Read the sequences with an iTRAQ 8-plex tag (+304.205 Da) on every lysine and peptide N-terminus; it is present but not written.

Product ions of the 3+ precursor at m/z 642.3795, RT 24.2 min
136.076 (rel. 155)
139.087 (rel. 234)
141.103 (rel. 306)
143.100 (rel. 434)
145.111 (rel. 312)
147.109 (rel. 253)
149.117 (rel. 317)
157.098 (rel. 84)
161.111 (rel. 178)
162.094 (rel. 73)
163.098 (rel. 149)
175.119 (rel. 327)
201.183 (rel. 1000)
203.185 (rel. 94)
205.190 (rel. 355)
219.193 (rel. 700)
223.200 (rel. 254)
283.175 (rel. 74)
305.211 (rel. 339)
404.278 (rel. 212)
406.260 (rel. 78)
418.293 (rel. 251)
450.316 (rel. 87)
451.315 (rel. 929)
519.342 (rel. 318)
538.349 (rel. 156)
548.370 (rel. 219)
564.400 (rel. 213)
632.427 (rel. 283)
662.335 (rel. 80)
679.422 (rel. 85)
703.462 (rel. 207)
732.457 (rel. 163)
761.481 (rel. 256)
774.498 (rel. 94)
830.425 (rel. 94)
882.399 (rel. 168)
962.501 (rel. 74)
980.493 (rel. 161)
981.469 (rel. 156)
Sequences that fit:
#1 TILAANTQEDLK [99%]
Mods: only the fixed ones | Chemical formula: C70[13C]14H145N21[15N]2O27 | Calculated mass: 1924.1091 Da | Backbone bonds with an ion: 8 of 11 | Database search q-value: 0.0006
Matched peaks: tag ion at 305.21, b_1 at 406.26, y_1 at 451.32, b_2 at 519.34, y_2 at 564.40, b_3 at 632.43, y_3 at 679.42, b_4 at 703.46, b_5 at 774.50

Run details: Origin (species): Acanthochromis polyacanthus. The sample: material: whole brain; time: juvenile, 5 weeks old; extract: protein, tryptic peptides, SCX fractionated; mixed channels: control and elevated CO2 (short-term, long-term, inter-generational) for sensitive and tolerant parental phenotypes. Enzymatic digestion was performed using trypsin. What were the spectra measured on? Q Exactive HF.